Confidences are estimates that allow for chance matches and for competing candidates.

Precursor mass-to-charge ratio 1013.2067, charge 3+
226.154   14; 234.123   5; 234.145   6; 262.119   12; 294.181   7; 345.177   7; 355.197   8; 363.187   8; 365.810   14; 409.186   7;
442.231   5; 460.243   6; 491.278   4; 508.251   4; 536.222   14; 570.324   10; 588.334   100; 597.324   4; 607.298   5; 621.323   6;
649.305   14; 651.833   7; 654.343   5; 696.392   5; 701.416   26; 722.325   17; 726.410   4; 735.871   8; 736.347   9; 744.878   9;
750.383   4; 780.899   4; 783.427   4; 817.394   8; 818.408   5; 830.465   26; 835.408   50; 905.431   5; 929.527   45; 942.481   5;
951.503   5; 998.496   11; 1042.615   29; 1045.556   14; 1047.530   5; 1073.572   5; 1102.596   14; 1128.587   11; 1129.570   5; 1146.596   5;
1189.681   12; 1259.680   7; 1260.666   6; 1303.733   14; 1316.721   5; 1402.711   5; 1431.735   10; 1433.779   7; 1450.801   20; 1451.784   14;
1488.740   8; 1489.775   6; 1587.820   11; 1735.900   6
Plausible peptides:
1. VSPWHDIPLTLGDGVFNFIVEIPKESK, almost certain, 99%
Chemical formula: C143H217N33O40 | Calculated monoisotopic mass: 3036.5961 Da | Matched intensity: 79% | Bonds covered: 20 of 26 | Precursor neutral mass: 3036.598 Da
Peak labels: {"y(2)+": 234.145, "y(3)+": 363.187, "y(4)+": 491.278, "y(5)+": 588.334, "y(6)+": 701.416, "y(7)+": 830.465, "y(8)+": 929.527, "y(9)+": 1042.615, "y(10)+": 1189.681, "y(11)+": 1303.733, "y(12)+": 1450.801, "b(5)+": 607.298, "b(6)+": 722.325, "b(7)+": 835.408, "b(9)+": 1045.556, "b(10)+": 1146.596, "b(11)+": 1259.680, "b(12)+": 1316.721, "b(13)+": 1431.735, "b(14)+": 1488.740, "b(14)++": 744.878, "b(15)+": 1587.820, "b(18)++": 998.496, "b(25)++": 1402.711, "y(3)-H2O+": 345.177, "y(5)-H2O+": 570.324, "y(12)-NH3+": 1433.779, "b(7)-H2O+": 817.394, "b(10)-H2O+": 1128.587, "b(14)-H2O++": 735.871, "internal PK": 226.154, "internal FN-CO": 234.123, "internal FN": 262.119, "internal PKE": 355.197, "internal FNF": 409.186, "internal PKES": 442.231, "internal VFNF": 508.251, "internal PWHD": 536.222, "internal PLTLGD": 597.324, "internal PWHDI": 649.305}

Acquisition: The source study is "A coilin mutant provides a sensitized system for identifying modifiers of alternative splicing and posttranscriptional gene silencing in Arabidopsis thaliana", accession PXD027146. The specimen is from Arabidopsis thaliana. The sample: strain: Col-0; material: seedlings; time: 2 weeks old. Cleavage enzyme: trypsin. Peptides were fragmented with HCD and the spectra were recorded on Q Exactive.